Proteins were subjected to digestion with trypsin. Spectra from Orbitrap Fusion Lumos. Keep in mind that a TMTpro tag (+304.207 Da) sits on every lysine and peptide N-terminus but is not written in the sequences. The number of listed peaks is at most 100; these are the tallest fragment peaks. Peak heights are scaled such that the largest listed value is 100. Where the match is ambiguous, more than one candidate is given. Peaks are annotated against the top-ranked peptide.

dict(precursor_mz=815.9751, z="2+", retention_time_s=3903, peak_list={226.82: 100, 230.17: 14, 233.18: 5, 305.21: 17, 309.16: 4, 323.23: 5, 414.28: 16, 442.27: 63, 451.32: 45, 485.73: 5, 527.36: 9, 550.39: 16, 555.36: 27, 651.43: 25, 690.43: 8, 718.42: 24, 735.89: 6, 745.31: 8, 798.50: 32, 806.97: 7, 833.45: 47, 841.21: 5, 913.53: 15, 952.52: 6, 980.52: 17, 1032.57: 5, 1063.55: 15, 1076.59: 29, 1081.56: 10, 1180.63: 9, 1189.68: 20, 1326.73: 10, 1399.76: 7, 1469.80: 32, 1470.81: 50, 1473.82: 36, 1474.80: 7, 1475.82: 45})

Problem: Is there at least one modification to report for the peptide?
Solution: No, none to report.

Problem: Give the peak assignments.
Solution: y1+ +K (451.32), y2+ +V (550.39), y3+ +T (651.43), y4+ +F (798.50), y5+ +D (913.53), y6+ +Y (1076.59), y7+ +L (1189.68), b1+ +H (442.27), b2+ +L (555.36), b3+ +Y (718.42), b4+ +D (833.45), b5+ +F (980.52), b6+ +T (1081.56), b7+ +V (1180.63), b6-H2O+ (1063.55), a1+ (414.28), a2+ (527.36), a3+ (690.43), a5+ (952.52), precursor-H2O++ (806.97), whole tag (305.21)

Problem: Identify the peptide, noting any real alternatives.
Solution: HLYDFTVK
How sure: secure

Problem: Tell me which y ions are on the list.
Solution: y1, y2, y3, y4, y5, y6 and y7.

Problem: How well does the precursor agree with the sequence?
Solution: Theoretical m/z 815.9761; mass error -1.2 ppm.

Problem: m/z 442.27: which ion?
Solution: m/z 442.27 is due to b1+, that is, the first residue (H), charge 1+.